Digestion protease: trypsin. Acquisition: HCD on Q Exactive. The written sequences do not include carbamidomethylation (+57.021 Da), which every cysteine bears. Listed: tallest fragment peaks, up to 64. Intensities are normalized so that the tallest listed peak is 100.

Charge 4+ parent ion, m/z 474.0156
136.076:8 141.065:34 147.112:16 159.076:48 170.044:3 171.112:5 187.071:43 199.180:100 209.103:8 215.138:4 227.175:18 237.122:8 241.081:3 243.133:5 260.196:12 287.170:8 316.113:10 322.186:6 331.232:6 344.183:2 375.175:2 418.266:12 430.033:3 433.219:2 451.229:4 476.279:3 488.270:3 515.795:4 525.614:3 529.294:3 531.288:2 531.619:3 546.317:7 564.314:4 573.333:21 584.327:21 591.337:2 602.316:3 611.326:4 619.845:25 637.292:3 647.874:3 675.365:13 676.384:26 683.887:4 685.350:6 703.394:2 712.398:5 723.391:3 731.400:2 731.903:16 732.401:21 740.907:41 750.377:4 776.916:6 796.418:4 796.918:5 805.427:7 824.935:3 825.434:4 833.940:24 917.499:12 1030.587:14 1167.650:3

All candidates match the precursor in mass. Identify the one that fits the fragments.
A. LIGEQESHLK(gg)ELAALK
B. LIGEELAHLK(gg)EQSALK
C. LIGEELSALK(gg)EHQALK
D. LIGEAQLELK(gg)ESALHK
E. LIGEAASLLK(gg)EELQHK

Answer: B, LIGEELAHLK(gg)EQSALK.

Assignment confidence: 0.99
Peak annotations: 147.112 is y1, 260.196 is y2, 331.232 is y3, 418.266 is y4, 546.317 is y5, 675.365 is y6, 917.499 is y7, 1030.587 is y8, 515.795 is y8(2+), 1167.650 is y9, 584.327 is y9(2+), 619.845 is y10(2+), 676.384 is y11(2+), 740.907 is y12(2+), 805.427 is y13(2+), 833.940 is y14(2+), 227.175 is b2, 529.294 is y5-17, 611.326 is y10-17(2+), 731.903 is y12-18(2+), 732.401 is y12-17(2+), 796.418 is y13-18(2+), 796.918 is y13-17(2+), 824.935 is y14-18(2+), 825.434 is y14-17(2+), 199.180 is a2, 141.065 is internal SA-18, 159.076 is internal SA, 171.112 is internal IG, 187.071 is internal GE, 209.103 is internal AH, 215.138 is internal EL-28, 243.133 is internal EL, 316.113 is internal GEE, 322.186 is internal LAH, 451.229 is internal ELAH